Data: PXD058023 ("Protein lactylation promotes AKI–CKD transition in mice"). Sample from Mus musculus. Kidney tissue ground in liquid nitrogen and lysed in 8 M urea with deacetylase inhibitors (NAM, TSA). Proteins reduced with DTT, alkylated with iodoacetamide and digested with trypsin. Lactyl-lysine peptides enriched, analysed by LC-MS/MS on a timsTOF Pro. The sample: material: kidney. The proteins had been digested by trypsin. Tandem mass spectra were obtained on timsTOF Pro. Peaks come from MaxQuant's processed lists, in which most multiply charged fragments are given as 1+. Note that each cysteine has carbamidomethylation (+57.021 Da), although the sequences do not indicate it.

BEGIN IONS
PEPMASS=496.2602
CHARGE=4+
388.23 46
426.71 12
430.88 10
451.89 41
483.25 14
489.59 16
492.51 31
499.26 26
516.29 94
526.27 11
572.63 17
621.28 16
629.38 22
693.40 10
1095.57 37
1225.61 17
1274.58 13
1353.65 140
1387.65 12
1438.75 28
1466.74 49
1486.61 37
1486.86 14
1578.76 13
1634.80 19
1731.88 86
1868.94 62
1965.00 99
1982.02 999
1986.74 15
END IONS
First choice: LHVK[+86.0368]EHQHEEIQNVR (prob. 0.85)
Modified residues: hydroxyisobutyrylation on K4
Precursor error: -0.6 ppm
Share of listed intensity explained: 83%
Bonds covered: 7 of 14
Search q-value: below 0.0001
Protein's organism: Mus musculus
Neutral mass: 1981.012 Da
Interpreted peaks:
388.23: y3 +NVR
516.29: y4 +Q
629.38: y5 +I
1731.88: y13
1868.94: y14 +H
693.40: b5
1095.57: b8 +HQH
1353.65: b10 +EE
451.89: b10^3+
1466.74: b11 +I
489.59: b11^3+
499.26: y4-NH3
1438.75: a11
1982.02: parent